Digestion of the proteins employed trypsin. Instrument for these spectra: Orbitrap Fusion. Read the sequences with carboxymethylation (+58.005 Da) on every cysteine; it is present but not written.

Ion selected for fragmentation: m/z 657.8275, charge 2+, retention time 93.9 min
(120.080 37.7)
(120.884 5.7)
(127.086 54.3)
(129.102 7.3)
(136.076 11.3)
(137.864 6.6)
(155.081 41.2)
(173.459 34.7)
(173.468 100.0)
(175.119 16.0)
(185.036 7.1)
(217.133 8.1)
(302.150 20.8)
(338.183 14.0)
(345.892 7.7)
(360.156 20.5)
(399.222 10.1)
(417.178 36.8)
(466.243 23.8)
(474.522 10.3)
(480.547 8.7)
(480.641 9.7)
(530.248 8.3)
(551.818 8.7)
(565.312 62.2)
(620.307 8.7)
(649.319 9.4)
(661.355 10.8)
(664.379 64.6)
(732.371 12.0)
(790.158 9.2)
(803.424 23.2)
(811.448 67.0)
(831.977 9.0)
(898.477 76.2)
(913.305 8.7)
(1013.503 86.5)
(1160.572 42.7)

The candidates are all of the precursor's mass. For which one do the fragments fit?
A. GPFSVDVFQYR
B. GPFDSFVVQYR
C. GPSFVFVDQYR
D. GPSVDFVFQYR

Choice B (GPFDSFVVQYR).

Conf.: high
Explained peaks: 120.08 = imm(F) | 127.09 = a2 | 136.08 = imm(Y) | 155.08 = b2 | 175.12 = y1 | 302.15 = b3 | 338.18 = y2 | 360.16 = internal PFD | 417.18 = b4 | 466.24 = y3 | 565.31 = y4 | 620.31 = y10-H2O++ | 649.32 = p-NH3++ | 664.38 = y5 | 811.45 = y6 | 898.48 = y7 | 1013.50 = y8 | 1160.57 = y9